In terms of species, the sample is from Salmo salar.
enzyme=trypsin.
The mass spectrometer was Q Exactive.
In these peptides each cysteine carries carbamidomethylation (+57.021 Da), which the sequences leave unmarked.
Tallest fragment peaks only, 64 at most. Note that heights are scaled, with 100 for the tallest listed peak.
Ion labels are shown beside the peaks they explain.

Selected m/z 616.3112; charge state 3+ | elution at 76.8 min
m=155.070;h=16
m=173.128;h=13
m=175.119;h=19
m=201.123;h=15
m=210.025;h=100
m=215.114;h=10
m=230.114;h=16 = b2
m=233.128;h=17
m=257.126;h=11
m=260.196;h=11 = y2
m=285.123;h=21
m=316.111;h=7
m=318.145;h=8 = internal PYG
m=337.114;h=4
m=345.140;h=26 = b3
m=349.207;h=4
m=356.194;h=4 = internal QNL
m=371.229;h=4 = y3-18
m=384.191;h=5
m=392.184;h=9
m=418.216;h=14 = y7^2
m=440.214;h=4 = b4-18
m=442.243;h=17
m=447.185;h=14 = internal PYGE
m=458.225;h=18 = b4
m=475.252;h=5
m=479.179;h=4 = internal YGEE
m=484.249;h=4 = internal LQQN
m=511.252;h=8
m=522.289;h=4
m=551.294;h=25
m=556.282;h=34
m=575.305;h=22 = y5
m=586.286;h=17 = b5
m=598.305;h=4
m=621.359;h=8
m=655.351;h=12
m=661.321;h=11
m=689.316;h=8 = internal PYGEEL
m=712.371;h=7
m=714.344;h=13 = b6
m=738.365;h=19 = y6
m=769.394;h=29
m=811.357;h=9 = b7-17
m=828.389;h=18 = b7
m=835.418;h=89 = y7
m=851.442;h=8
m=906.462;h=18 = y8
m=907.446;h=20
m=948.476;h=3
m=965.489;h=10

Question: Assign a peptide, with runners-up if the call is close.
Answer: TQDLQQNLAPYGEELK
ID confidence: 99%

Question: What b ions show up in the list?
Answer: b2, b3, b4, b5, b6 and b7.

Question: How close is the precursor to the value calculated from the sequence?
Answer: theoretical_mz=616.3109; error=+0.5 ppm.